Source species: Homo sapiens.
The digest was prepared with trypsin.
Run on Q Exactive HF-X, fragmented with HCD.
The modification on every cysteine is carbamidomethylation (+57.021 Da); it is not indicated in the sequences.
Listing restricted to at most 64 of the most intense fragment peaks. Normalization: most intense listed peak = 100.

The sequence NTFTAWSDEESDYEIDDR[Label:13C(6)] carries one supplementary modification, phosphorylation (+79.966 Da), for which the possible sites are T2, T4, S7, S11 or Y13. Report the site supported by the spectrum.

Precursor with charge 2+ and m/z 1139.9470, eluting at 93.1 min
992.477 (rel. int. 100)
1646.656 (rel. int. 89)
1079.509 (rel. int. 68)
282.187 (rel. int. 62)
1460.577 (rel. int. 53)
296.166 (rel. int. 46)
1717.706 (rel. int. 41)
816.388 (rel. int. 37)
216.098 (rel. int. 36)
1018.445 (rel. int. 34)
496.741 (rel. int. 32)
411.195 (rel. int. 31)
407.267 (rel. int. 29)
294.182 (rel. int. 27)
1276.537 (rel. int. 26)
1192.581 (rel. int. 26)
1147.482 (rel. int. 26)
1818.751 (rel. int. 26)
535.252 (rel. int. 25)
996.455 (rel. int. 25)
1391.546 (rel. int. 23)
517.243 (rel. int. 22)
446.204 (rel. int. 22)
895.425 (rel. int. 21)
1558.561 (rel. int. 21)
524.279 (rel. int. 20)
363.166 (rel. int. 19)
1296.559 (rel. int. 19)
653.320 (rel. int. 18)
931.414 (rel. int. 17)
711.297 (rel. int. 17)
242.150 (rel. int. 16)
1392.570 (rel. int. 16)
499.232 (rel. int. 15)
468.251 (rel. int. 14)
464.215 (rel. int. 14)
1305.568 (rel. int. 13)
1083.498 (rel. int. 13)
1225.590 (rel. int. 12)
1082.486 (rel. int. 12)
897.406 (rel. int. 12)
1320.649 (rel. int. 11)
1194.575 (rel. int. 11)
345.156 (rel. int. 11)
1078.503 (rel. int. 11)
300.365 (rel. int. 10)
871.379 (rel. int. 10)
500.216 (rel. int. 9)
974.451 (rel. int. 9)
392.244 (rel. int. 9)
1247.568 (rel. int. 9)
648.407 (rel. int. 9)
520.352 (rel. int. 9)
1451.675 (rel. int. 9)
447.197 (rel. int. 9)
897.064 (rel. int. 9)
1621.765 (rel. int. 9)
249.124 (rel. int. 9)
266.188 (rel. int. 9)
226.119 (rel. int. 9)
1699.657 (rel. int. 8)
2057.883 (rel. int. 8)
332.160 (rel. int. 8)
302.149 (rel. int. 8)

b(4) at 464.215, b(5) at 535.252 and y(12) at 1558.561 will fit S7 but will not fit T4. A modification at S7 accounts for y(8) at 1018.445, y(9) at 1147.482 and y(10) at 1276.537, whereas one at S11 does not. A modification at S7 accounts for b(2) at 216.098, b(5) at 535.252 and y(12) at 1558.561, whereas one at T2 does not. The site of modification is S7; the peptide is NTFTAWS[Phospho]DEESDYEIDDR[Label:13C(6)].

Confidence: high
Annotated peaks: 216.098 (b(2)), 249.124 (int TF), 296.166 (y(2)), 345.156 (b(3)-H2O), 363.166 (b(3)), 411.195 (y(3)), 446.204 (b(4)-H2O), 464.215 (b(4)), 517.243 (b(5)-H2O), 524.279 (y(4)), 535.252 (b(5)), 653.320 (y(5)), 816.388 (y(6)), 931.414 (y(7)), 1018.445 (y(8)), 1147.482 (y(9)), 1276.537 (y(10)), 1391.546 (y(11)), 1460.577 (y(12)-H3PO4), 1558.561 (y(12)), 1646.656 (y(13)-H3PO4), 1717.706 (y(14)-H3PO4), 1818.751 (y(15)-H3PO4)